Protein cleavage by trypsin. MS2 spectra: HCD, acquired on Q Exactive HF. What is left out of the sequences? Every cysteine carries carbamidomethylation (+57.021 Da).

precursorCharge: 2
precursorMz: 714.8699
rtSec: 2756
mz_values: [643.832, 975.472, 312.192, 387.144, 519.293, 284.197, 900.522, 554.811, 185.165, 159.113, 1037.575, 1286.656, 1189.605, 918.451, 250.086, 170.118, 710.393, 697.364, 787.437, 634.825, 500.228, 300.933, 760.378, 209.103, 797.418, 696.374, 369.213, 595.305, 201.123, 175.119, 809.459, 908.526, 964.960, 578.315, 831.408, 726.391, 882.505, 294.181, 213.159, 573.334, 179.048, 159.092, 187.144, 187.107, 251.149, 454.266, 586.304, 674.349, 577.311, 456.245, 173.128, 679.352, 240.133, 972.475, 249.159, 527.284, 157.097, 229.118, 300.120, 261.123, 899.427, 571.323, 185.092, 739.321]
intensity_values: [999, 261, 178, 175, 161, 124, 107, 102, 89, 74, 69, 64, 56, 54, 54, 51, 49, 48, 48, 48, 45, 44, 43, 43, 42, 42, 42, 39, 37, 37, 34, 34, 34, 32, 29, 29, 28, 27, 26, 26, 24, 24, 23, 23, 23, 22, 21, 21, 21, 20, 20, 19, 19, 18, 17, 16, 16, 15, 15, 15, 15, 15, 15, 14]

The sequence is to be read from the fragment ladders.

A neutral mass of 1427.725 Da follows from the precursor at m/z 714.8699 with charge 2+.

Series: y; read from: C-terminus; start: water plus a proton (19.018):
y1 179.048: +160.030 = C(+57.02)
y2 250.086: +71.038 = A
y3 387.144: +137.058 = H
y4 500.228: +113.084 = L/I
y6 760.378: +260.150 = maybe F + L/I; order not shown
y8 918.451: +158.073 = maybe A + S, or G + T; order not shown
y9 975.472: +57.021 = G
y? 1189.605: +214.133 = maybe L/I + T; order not shown
y? 1286.656: +97.051 = P
End of the y ladder to MH+: 142.08 = tentatively A + A

b series | from N-terminus | start H+ (1.007):
b? 240.133: +239.126 = residues not identified by this step
b? 454.266: +214.133 = maybe L/I + T; order not shown

Partial sequence: {142.08}P{214.133}G{158.073}{260.150}LHAC. I and L are not distinguished.

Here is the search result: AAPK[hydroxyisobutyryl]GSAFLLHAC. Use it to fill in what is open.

Gap 142.08 -> AA (142.074)
Gap 214.133 -> K[hydroxyisobutyryl] (214.132)
Gap 158.073 -> SA (158.069)
Gap 260.150 -> FL (260.152)
Its calculated mass is 1427.723 Da, and the precursor gives 1427.725.

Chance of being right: 90%
What each peak is: 179.048 = y1 | 209.103 = int(HA) | 240.133 = b3 | 250.086 = y2 | 251.149 = int(LH) | 284.197 = int(PK[hydroxyisobutyryl]-CO) | 312.192 = int(PK[hydroxyisobutyryl]) | 369.213 = int(PK[hydroxyisobutyryl]G) | 387.144 = y3 | 454.266 = b4 | 456.245 = int(PK[hydroxyisobutyryl]GS) | 500.228 = y4 | 527.284 = int(PK[hydroxyisobutyryl]GSA) | 586.304 = y10-H2O(2+) | 595.305 = y10(2+) | 634.825 = y11-H2O(2+) | 643.832 = y11(2+) | 674.349 = int(PK[hydroxyisobutyryl]GSAF) | 679.352 = y12(2+) | 760.378 = y6 | 918.451 = y8 | 975.472 = y9 | 1189.605 = y10 | 1286.656 = y11